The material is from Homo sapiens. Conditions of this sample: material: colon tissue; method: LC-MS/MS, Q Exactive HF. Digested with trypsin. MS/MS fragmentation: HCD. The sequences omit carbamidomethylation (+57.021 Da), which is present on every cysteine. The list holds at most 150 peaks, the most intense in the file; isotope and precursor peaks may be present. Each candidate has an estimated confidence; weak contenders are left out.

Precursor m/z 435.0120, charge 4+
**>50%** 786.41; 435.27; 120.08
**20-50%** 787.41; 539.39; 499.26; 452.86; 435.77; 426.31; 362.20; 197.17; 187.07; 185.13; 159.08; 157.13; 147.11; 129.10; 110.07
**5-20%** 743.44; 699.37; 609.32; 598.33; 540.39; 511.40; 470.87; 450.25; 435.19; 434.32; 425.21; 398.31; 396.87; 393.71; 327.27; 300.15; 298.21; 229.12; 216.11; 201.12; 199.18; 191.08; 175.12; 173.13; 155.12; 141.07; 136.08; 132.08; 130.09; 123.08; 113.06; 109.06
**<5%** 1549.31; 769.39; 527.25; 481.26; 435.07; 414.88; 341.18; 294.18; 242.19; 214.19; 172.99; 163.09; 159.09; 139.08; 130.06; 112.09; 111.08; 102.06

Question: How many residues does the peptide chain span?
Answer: It contains 16 residues.

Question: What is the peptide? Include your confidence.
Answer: KILALLDALSTVHSQK (99%)

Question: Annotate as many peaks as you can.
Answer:
m/z 786.41: y7
m/z 129.10: y1-H2O
m/z 539.39: b5
m/z 110.07: imm H
m/z 147.11: y1
m/z 426.31: b4
m/z 499.26: y4
m/z 362.20: y3
m/z 787.41: y7+i
m/z 130.09: y1-NH3
m/z 511.40: a5
m/z 393.71: y7(2+)
m/z 300.15: internal LDA
m/z 540.39: b5+i
m/z 598.33: y5
m/z 699.37: y6
m/z 298.21: internal ILA
m/z 327.27: a3
m/z 398.31: a4
m/z 450.25: y8(2+)
m/z 425.21: internal STVH
m/z 341.18: y6-H2O(2+)
m/z 769.39: y7-NH3
m/z 214.19: a2
m/z 242.19: b2
m/z 481.26: y4-H2O

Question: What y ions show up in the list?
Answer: y1, y3, y4, y5, y6, y7 and y8.

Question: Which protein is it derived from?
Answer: Ribosome biogenesis protein BMS1 homolog (BMS1, Q14692), residues 1206 to 1221.

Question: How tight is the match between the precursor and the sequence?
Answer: The computed m/z is 435.0122; the error is therefore -0.4 ppm.

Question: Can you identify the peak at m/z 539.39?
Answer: m/z 539.39 is identified as b5, representing the first 5 residues (KILAL), charge 1+.